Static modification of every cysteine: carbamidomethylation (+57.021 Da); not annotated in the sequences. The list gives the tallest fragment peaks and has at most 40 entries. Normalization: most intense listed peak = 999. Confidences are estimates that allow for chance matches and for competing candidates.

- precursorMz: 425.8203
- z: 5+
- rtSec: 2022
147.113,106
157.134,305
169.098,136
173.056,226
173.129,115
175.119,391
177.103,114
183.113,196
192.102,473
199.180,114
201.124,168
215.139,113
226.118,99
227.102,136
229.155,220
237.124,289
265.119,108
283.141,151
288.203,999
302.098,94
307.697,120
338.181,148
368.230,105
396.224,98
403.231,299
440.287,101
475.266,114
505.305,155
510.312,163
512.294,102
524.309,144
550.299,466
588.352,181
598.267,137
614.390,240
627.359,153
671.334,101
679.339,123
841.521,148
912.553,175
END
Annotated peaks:
ion	m/z
y1+	175.119
y5+	598.267
y11++	671.334
a2+	157.134
Peptide: AIEVGDKAPEFELKDNHGR (60%)
Probable co-eluting peptide: DGEFDLR (2+, m/z 426.20): b2+ 173.056, y2+ 288.203, b3+ 302.098, y3+ 403.231, y4+ 550.299, y5+ 679.339

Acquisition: The sample derives from Streptomyces peucetius subsp. caesius. Protein cleavage by trypsin. Note that the data were acquired on Q Exactive HF with HCD fragmentation.